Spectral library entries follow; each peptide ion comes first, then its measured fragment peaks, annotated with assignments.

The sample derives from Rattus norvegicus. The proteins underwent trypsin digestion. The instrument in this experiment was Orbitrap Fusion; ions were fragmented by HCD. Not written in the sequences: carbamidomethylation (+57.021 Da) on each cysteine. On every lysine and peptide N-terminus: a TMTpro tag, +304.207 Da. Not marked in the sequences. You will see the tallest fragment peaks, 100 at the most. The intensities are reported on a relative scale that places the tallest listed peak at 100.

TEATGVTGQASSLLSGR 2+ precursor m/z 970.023
157.108 4 y1-H2O
158.092 10 y1-NH3
173.128 4 int. VT-CO
173.150 5
173.498 18
173.503 11
175.119 31 y1
201.124 4 int. VT
215.114 5 y2-NH3
230.170 42
232.140 13 y2
232.177 14
233.180 18
257.124 4 int. GQA
270.144 4
287.135 11 int. TGQ
302.146 18 y3-NH3
305.214 29 whole tag
319.172 19 y3
341.182 7
348.257 5
358.172 5 int. TGQA
362.236 15
378.267 16 a1
406.262 48 b1
415.229 6 y4-NH3
418.298 6
432.242 13
432.256 14 y4
434.256 5
451.319 11
473.762 7
482.766 17
502.272 5
507.310 13 a2
517.294 6 b2-H2O
535.304 67 b2
545.340 14 y5
575.306 4
578.346 12 a3
601.819 4
606.341 52 b3
610.825 23
618.379 4
632.371 13 y6
663.360 4
679.394 8 a4
689.379 5 b4-H2O
704.439 4
705.443 5
707.389 30 b4
719.403 15 y7
764.410 34 b5
790.441 18 y8
835.483 14 a6
863.478 42 b6
920.499 5
938.022 8
939.005 7
941.489 4
946.515 4 b7-H2O
948.011 17
955.022 4
961.017 40 p-H2O^2+
964.527 20 b7
975.521 26 y10
1003.531 4 b8-H2O
1021.547 7 b8
1027.541 9
1038.568 4
1076.568 41 y11
1149.606 16 b9
1175.634 12 y12
1220.640 6 b10
1232.658 42 y13
1307.673 5 b11
1333.706 37 y14
1360.717 4
1376.698 6 b12-H2O
1394.706 4 b12
1404.743 45 y15
1533.785 24 y16
1617.816 4
1634.832 9
1706.865 5
1707.873 10
1709.875 8
1734.881 4
1735.884 4
1738.891 5
1760.891 9
1761.887 10
1764.901 11
1765.902 13
1777.904 30
1778.904 100
1781.916 43
1782.918 62
1807.901 7
1810.911 5
Est. probability: 99%

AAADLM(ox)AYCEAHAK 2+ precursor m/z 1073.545
135.308 4
143.798 6
157.040 5
162.988 4
173.150 7
173.497 16
173.502 29
176.647 5
179.169 6
181.430 4
185.032 4
189.724 6
197.871 5
207.790 5
209.103 5 int. AH
210.727 5
230.170 47
232.177 10
233.180 33
248.193 9
251.411 5
275.713 6
276.216 6
277.219 7
288.394 6
289.003 5
291.481 6
305.214 52 whole tag
306.526 5
348.213 5
348.256 27 a1
376.252 63 b1
388.288 11
393.447 5
419.294 9 a2
420.242 10
434.257 32
447.288 35 b2
451.320 95 y1
452.283 13
467.316 7
470.182 6
508.341 6
517.497 6
518.326 31 b3
522.357 82 y2
550.569 6
554.333 8
600.721 7
605.357 12 a4
624.367 8
627.318 6 y8^2+
633.352 97 b4
637.461 6
659.415 81 y3
671.406 11
700.835 7 y9^2+
709.412 8
718.442 11 a5
719.901 6
726.415 12
730.453 54 y4
736.936 8
744.421 11
744.923 11
746.436 37 b5
829.472 21 b6-CH4SO
841.489 6 y5-H2O
859.495 13 y5
887.495 23
889.440 6
893.471 18 b6
900.511 19 b7-CH4SO
954.529 12
958.042 7
964.508 17 b7
988.486 7
1019.525 25 y6
1032.539 8
1041.549 100 p-CH4SO^2+
1127.571 12 b8
1182.589 19 y7
1253.628 12 y8
1336.657 19 y9-CH4SO
1352.643 16 b10-CH4SO
1353.819 8
1423.682 23 b11-CH4SO
1449.744 10 y10-CH4SO
1487.672 8 b11
1560.743 18 b12-CH4SO
1597.437 7
1609.177 7
1628.773 7 y11
1713.139 6
1777.875 7
1903.953 9
1920.948 18
1924.972 15
1926.973 15
1988.983 7
Est. probability: 99%